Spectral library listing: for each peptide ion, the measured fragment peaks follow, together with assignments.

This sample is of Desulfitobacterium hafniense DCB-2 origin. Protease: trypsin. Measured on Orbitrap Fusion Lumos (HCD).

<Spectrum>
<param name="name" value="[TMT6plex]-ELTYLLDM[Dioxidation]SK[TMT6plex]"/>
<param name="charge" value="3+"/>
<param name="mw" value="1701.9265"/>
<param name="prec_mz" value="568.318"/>
<m_z>101.071 120.081 136.076 171.077 173.129 201.124 229.119 230.171 231.113 247.109 251.070 265.119 275.104 276.135 279.065 292.130 313.865 315.261 331.219 343.256 359.214 361.539 362.136 376.277 376.767 390.223 399.554 403.163 415.762 442.324 444.303 463.309 472.298 484.292 491.305 499.346 529.320 541.806 545.352 555.336 562.342 570.419 573.346 584.830 598.415 598.827 626.340 641.374 641.873 659.395 667.436 685.447 692.384 708.415 712.391 712.892 718.399 723.356 736.410 741.367 821.499 849.494 854.451 1078.609</m_z>
<abundance>72 132 508 123 46 47 57 458 45 153 78 99 79 87 75 60 45 56 57 117 214 141 53 472 50 51 158 58 193 89 52 503 242 64 123 309 104 176 78 324 68 57 835 41 127 197 376 55 62 241 96 85 68 255 54 109 232 81 1000 726 76 462 196 42</abundance>
<assignment>"" "" "immonium Y" "" "" "internal LD-CO" "internal LD" "tag ion" "" "internal TY-H2O" "internal M[Dioxidation]S" "internal TY" "" "" "internal DM[Dioxidation]" "" "" "" "a1" "" "b1" "" "" "y1" "" "" "" "" "" "" "a2" "y2" "b2" "" "" "" "" "" "a3" "b3-H2O" "" "" "b3" "" "" "" "y3" "" "" "" "" "" "" "a4" "" "" "b4-H2O" "y4-H2O" "b4" "y4" "a5" "b5" "y5" ""</assignment>
</Spectrum>
Reliability: fairly high, 90%

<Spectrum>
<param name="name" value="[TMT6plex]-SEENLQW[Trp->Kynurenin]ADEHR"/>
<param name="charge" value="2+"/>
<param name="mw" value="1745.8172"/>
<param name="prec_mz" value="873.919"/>
<m_z>110.072 155.093 158.093 174.056 175.119 178.252 178.258 188.923 203.329 221.104 230.171 238.815 249.099 252.146 267.110 277.142 289.208 295.152 312.179 317.204 354.061 363.178 364.127 373.137 418.253 423.212 441.222 446.247 547.295 550.327 556.249 575.290 627.286 661.338 689.333 690.322 774.424 783.311 800.335 802.418 817.358 819.230 819.446 843.903 864.917 865.405 911.365 928.398 930.477 945.415 947.502 1017.563 1058.500 1120.551 1155.521 1172.543 1191.587 1306.614 1435.648 1517.663 1544.727 1588.704 1591.709 1627.386</m_z>
<abundance>446 72 126 75 652 1000 66 62 64 90 557 61 149 184 175 97 93 151 734 171 73 85 63 67 196 179 796 428 158 75 108 250 131 147 766 75 262 83 511 418 104 79 77 96 84 75 75 74 404 126 342 85 183 254 139 130 124 417 110 88 74 202 244 80</abundance>
<assignment>"immonium H" "" "y1-NH3" "" "y1" "" "" "" "" "" "tag ion" "" "internal EH-H2O" "" "internal EH" "" "a1" "y2-NH3" "y2" "b1" "" "" "" "internal EEN" "a2" "y3-H2O" "y3" "b2" "a3" "" "y4" "b3" "y5" "a4" "b4" "" "a5" "" "y6-NH3" "b5" "y6" "" "" "" "parent-H2O²⁺" "parent-NH3²⁺" "" "y7-NH3" "b6" "y7" "" "" "y8" "b7" "y9-NH3" "y9" "b8" "b9" "b10" "" "" "" "" ""</assignment>
</Spectrum>
Reliability: fairly high, 90%

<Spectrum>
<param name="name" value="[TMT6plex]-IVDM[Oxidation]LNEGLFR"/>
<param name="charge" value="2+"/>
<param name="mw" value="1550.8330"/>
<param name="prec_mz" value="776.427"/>
<m_z>120.081 158.093 173.150 175.119 176.160 178.253 186.154 188.160 190.098 230.171 230.177 244.094 301.115 301.245 305.162 315.261 322.189 329.240 343.256 376.277 414.330 442.325 492.295 529.357 544.851 546.305 557.352 580.342 580.844 621.337 637.388 640.389 675.348 680.877 709.388 723.408 735.380 744.427 753.473 768.914 789.392 848.465 861.423 867.517 931.503 996.559 1002.555 1046.530 1053.582 1117.580 1145.599 1159.676 1160.681 1166.664 1223.657 1258.683 1312.695 1315.704 1329.719 1330.719 1332.729 1393.766 1394.763 1396.774</m_z>
<abundance>97 45 34 167 31 104 31 32 40 742 31 41 35 63 108 217 35 68 265 90 81 139 205 94 31 57 341 206 450 30 29 106 36 85 187 33 47 1000 81 60 55 73 41 91 480 69 32 143 134 36 275 38 87 52 44 100 51 64 196 243 229 47 55 29</abundance>
<assignment>"immonium F" "y1-NH3" "" "y1" "" "" "" "" "" "tag ion" "" "" "internal NEG" "" "y2-NH3" "a1" "y2" "" "b1" "" "a2" "b2" "y4" "a3" "" "" "b3" "" "" "y5" "" "b4-CH4SO" "" "" "" "" "y6" "parent-CH4SO²⁺" "b5-CH4SO" "" "" "y7" "" "b6-CH4SO" "y8-CH4SO" "b7-CH4SO" "" "y9-CH4SO" "b8-CH4SO" "b8" "y10-CH4SO" "" "" "b9-CH4SO" "" "" "" "" "" "" "" "" "" ""</assignment>
</Spectrum>
Reliability: high, 99%

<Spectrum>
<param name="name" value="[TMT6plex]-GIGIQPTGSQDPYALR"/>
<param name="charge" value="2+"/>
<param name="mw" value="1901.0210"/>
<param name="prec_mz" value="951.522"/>
<m_z>110.072 136.076 145.629 145.709 155.929 156.253 158.093 175.119 178.253 188.160 230.171 233.129 259.198 261.124 271.177 287.193 332.162 342.214 359.242 372.283 388.147 400.278 417.251 429.303 436.184 445.247 457.299 471.222 505.279 522.306 529.978 542.388 559.328 570.383 586.249 587.409 601.345 602.332 619.358 625.951 670.447 696.297 698.442 868.546 896.544 953.567 973.258 987.570 1006.497 1040.595 1132.057 1182.587 1187.578 1204.599 1211.696 1266.648 1283.682 1315.629 1332.648 1445.744 1502.759 1743.913 1744.903 1746.918</m_z>
<abundance>14 15 14 17 15 13 23 118 223 26 91 46 21 59 32 134 116 22 22 98 13 75 23 25 13 24 253 17 13 20 15 123 15 167 55 37 14 69 1000 13 72 25 240 19 17 24 15 19 33 17 16 15 18 122 14 17 113 17 15 24 39 24 40 26</abundance>
<assignment>"" "immonium Y" "" "" "" "" "y1-NH3" "y1" "" "" "tag ion" "internal PY-CO" "a1" "internal PY" "y2-NH3" "b1" "internal PYA" "y3-NH3" "y3" "a2" "internal GSQD" "b2" "" "a3" "" "internal PYAL" "b3" "internal PTGSQ" "y4-NH3" "y4" "" "a4" "" "b4" "internal PTGSQD" "" "" "y5-NH3" "y5" "" "a5" "" "b5" "a7" "b7" "b8" "" "" "y9" "b9" "" "" "y11-NH3" "y11" "" "b11-NH3" "b11" "y12-NH3" "y12" "y13" "y14" "" "" ""</assignment>
</Spectrum>
Reliability: high, 99%

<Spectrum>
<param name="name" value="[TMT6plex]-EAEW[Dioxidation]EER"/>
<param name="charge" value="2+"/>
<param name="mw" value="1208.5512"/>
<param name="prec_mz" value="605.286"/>
<m_z>100.040 102.055 116.071 158.093 166.087 174.056 175.120 178.250 178.256 183.077 183.114 213.088 216.099 230.171 241.083 259.094 269.125 277.087 287.136 304.163 331.219 338.199 359.214 373.185 376.278 391.252 423.712 424.215 430.252 463.310 472.299 474.291 490.313 502.285 545.300 545.329 556.297 559.295 573.323 573.339 576.322 590.349 592.354 634.250 651.277 675.391 689.335 717.376 739.387 749.369 774.460 775.888 777.366 800.411 846.420 851.357 878.414 906.411 947.466 975.463 1034.410 1051.437 1052.437 1054.445</m_z>
<abundance>78 289 94 129 158 259 707 371 186 84 100 85 78 1000 228 109 98 94 93 628 272 86 607 84 372 121 128 130 233 615 134 129 78 606 89 165 101 279 244 192 314 95 487 391 121 440 180 444 125 95 177 86 194 84 228 222 232 162 121 386 78 265 405 326</abundance>
<assignment>"" "immonium E" "" "y1-NH3" "" "" "y1" "" "" "" "" "" "" "tag ion" "" "" "" "" "y2-NH3" "y2" "a1" "" "b1" "" "" "" "" "" "b2" "" "" "" "" "" "" "" "" "b3" "" "" "" "" "" "y4-NH3" "y4" "" "" "" "" "a4" "" "" "b4" "" "" "y6" "a5" "b5" "" "" "" "" "" ""</assignment>
</Spectrum>
Reliability: fairly high, 90%